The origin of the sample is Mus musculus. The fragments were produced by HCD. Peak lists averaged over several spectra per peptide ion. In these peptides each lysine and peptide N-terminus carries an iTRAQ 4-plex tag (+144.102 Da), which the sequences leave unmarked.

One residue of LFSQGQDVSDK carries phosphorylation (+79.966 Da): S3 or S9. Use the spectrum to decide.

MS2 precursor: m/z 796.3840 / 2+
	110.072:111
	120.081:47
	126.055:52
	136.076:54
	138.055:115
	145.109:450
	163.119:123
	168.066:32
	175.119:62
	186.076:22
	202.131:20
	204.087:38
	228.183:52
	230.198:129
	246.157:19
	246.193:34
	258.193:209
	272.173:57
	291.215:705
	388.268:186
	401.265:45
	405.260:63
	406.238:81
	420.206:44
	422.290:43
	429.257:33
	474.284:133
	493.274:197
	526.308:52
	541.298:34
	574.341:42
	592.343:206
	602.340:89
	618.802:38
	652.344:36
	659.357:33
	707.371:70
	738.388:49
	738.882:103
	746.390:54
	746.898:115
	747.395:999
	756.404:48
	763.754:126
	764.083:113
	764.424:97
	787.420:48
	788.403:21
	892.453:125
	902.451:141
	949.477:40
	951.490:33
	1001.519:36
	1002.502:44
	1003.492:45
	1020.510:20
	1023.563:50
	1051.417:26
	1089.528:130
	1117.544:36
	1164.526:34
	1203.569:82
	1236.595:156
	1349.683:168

The signal assigned to y3 at 493.274, y4 at 592.343 and y7 at 892.453 is compatible with S3 and not with S9. The location is S3: LFS[+79.9663]QGQDVSDK.

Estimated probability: 99%
Explained peaks: {"120.08": "immonium F", "145.11": "intact tag", "230.20": "a1", "258.19": "b1", "291.22": "y1", "405.26": "b2", "406.24": "y2", "474.28": "b3-H3PO4", "493.27": "y3", "574.34": "y4-H2O", "592.34": "y4", "602.34": "b4-H3PO4", "618.80": "y10-H3PO4++", "659.36": "b5-H3PO4", "707.37": "y5", "747.40": "p-H3PO4++", "787.42": "b6-H3PO4", "892.45": "y7", "902.45": "b7-H3PO4", "1001.52": "b8-H3PO4", "1002.50": "y8-H2O", "1003.49": "y8-NH3", "1020.51": "y8", "1089.53": "y9-H3PO4", "1203.57": "b10-H3PO4", "1236.60": "y10-H3PO4"}